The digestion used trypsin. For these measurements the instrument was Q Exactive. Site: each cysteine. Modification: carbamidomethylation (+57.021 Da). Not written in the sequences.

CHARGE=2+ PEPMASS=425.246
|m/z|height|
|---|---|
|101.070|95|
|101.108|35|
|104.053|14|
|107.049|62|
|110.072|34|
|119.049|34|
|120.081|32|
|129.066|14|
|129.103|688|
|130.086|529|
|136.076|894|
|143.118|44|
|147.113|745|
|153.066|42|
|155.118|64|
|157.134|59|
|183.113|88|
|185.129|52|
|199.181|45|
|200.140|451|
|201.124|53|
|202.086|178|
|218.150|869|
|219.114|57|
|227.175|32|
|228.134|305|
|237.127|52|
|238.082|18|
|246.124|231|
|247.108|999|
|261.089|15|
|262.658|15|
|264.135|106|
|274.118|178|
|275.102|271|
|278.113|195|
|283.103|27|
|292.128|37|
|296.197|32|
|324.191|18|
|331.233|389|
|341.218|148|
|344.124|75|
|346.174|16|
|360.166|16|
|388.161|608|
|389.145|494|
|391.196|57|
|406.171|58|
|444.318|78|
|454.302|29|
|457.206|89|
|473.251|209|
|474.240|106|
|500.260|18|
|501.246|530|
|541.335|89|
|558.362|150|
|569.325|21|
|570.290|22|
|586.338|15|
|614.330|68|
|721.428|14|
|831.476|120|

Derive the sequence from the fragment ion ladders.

The precursor sits at m/z 425.246 with charge 2+, so the neutral mass is 848.477 Da.

y ladder from the C-terminus, baseline water + proton = 19.018:
y1 147.113: +128.095 = K
y2 218.150: +71.037 = A
y3 331.233: +113.083 = L/I
y4 444.318: +113.085 = L/I
y5 558.362: +114.044 = N
y6 721.428: +163.066 = Y
Subtract the last y ion from the whole peptide (MH+): 128.06 = Q

With a proton (1.007) as the starting point, the b ladder from the N-terminus reads:
b2 292.128: +291.121 = a gap that fits Q + Y (order open)
b3 406.171: +114.043 = N

So the match is QYNIIAK, and its mass works out to 848.476 Da. The mass differences alone cannot distinguish L from I.

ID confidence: almost certain, 99%
Assignments: {"101.070": "a1", "101.108": "Imm-K", "129.103": "y1-18", "130.086": "y1-17", "136.076": "Imm-Y", "147.113": "y1", "157.134": "int. IA-28", "185.129": "int. IA", "199.181": "int. II-28", "200.140": "y2-18", "201.124": "y2-17", "218.150": "y2", "227.175": "int. II", "228.134": "int. NI", "264.135": "a2", "274.118": "b2-18", "275.102": "b2-17", "278.113": "int. YN", "292.128": "b2", "331.233": "y3", "341.218": "int. NII", "388.161": "b3-18", "389.145": "b3-17", "391.196": "int. YNI", "406.171": "b3", "444.318": "y4", "501.246": "b4-18", "541.335": "y5-17", "558.362": "y5", "614.330": "b5-18", "721.428": "y6"}